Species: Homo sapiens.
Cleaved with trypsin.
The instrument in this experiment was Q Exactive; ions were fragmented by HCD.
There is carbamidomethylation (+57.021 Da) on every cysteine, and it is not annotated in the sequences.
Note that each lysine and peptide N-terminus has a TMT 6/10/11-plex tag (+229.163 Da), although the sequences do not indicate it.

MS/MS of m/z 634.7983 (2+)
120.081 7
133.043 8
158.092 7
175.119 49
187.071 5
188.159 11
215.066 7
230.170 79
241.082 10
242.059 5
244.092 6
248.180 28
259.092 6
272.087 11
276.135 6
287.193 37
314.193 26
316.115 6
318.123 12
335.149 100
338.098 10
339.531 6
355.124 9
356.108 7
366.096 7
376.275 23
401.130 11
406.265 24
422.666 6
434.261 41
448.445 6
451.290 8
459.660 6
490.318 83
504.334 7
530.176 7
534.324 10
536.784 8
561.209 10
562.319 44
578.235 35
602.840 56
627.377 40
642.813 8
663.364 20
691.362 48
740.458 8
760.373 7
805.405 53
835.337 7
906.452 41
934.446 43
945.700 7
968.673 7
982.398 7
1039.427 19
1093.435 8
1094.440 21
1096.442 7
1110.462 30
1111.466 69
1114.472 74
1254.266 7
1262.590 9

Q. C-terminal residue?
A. Residue: arginine (R).

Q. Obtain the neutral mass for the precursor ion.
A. Computed: 1267.582 Da. Method: (m/z − 1.00728) × 2.

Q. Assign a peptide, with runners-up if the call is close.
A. GFQENECR, 0.99

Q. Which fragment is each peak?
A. 120.08 imm(F), 133.04 imm(C(cam)), 158.09 y1-NH3, 175.12 y1, 230.17 cleaved tag, 287.19 b1, 318.12 y2-NH3, 335.15 y2, 406.27 a2, 434.26 b2, 534.32 a3, 561.21 y4-NH3, 562.32 b3, 578.24 y4, 663.36 a4, 691.36 b4, 805.41 b5, 835.34 y6, 906.45 a6, 934.45 b6, 982.40 y7